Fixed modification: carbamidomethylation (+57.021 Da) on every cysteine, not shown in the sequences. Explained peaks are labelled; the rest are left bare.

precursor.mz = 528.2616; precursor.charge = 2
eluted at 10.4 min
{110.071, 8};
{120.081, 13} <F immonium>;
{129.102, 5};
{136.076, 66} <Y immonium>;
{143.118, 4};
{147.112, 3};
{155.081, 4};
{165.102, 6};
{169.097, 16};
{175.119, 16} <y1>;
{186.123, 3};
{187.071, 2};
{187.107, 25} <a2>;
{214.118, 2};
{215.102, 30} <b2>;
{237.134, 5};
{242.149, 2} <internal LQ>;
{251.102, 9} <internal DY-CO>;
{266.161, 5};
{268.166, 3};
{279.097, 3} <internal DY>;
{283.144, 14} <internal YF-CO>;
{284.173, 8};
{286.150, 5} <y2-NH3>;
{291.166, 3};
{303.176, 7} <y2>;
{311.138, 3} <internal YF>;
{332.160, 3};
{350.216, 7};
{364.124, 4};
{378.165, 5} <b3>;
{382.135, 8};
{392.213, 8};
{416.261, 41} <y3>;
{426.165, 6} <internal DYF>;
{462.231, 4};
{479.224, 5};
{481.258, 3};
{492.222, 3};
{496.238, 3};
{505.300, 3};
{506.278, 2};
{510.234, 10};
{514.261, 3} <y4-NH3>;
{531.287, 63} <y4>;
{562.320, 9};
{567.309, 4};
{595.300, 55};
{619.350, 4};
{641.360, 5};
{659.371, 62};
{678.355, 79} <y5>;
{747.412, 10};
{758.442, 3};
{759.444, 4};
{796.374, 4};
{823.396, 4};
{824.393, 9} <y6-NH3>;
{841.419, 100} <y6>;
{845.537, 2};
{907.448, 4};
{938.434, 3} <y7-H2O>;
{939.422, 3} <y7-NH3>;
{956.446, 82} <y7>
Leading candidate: VDYFDLQR
Match probability: 99%
Modifications: none | Monoisotopic mass: 1054.5084 Da | Error: +0.3 ppm | Intensity explained: 65% | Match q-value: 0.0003 | Residues whose order the peaks leave open: none

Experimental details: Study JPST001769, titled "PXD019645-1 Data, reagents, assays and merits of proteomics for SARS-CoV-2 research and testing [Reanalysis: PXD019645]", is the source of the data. Digestion of the proteins employed trypsin. Recorded on Orbitrap Fusion Lumos.